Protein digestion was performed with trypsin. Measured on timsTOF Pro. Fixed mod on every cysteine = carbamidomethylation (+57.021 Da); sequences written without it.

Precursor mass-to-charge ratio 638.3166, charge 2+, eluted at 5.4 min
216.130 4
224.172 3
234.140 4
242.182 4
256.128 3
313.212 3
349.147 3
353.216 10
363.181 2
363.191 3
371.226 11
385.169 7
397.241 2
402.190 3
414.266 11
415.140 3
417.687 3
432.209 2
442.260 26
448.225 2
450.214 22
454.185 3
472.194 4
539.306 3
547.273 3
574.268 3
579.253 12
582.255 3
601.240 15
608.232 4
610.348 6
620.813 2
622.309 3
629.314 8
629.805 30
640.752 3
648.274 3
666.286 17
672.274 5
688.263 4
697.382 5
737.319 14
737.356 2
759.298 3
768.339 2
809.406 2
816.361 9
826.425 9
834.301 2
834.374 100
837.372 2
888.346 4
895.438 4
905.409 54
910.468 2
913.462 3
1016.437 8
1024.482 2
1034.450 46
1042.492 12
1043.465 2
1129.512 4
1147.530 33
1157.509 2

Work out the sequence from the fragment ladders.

With a charge of 2+, the precursor at m/z 638.3166 amounts to 1274.619 Da as a neutral molecule.

With water plus a proton (19.018) as the starting point, the y ladder from the C-terminus reads:
y2 234.140: +215.122 = possibly K + S
y3 363.181: +129.041 = E
y4 450.214: +87.033 = S
y5 579.253: +129.039 = E
y6 666.286: +87.033 = S
y7 737.319: +71.033 = A
y8 834.374: +97.055 = P
y9 905.409: +71.035 = A
y10 1034.450: +129.041 = E
y11 1147.530: +113.080 = L/I
What is left from the last y ion to MH+: 128.10 = K

b ions in order from the N-terminus, measured from a proton (1.007):
b2 242.182: +241.175 = possibly K + L/I
b3 371.226: +129.044 = E
b4 442.260: +71.034 = A
b5 539.306: +97.046 = P
b6 610.348: +71.042 = A
b7 697.382: +87.034 = S
b8 826.425: +129.043 = E
b9 913.462: +87.037 = S
b10 1042.492: +129.030 = E
b11 1129.512: +87.020 = S
From the end of the b ladder to the whole peptide (MH+, less water): 128.10 = K

Peptide matched to the spectrum: KLEAPASESESK, computed mass 1274.635 Da. Caveat: nothing in these steps tells L from I.

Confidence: very high
Peak labels:
  834.374 y8
  905.409 y9
  1034.450 y10
  1147.530 y11
  629.805 prec-NH3++
  442.260 b4
  450.214 y4
  666.286 y6
  601.240 internal PASESE
  737.319 y7
  579.253 y5
  1042.492 b10
  371.226 b3
  414.266 a4
  353.216 b3-H2O
  816.361 y8-H2O
  826.425 b8
  1016.437 y10-H2O
  629.314 prec-H2O++
  385.169 internal PASE
  610.348 b6
  697.382 b7
  216.130 y2-H2O
  472.194 internal PASES
  242.182 b2
  895.438 b9-H2O
  1129.512 b11
  234.140 y2
  417.687 y8++
  648.274 y6-H2O
  539.306 b5
  224.172 b2-H2O
  574.268 y11++
  913.462 b9
  432.209 y4-H2O
  1024.482 b10-H2O
  809.406 b8-NH3
  448.225 b9-H2O++
  363.181 y3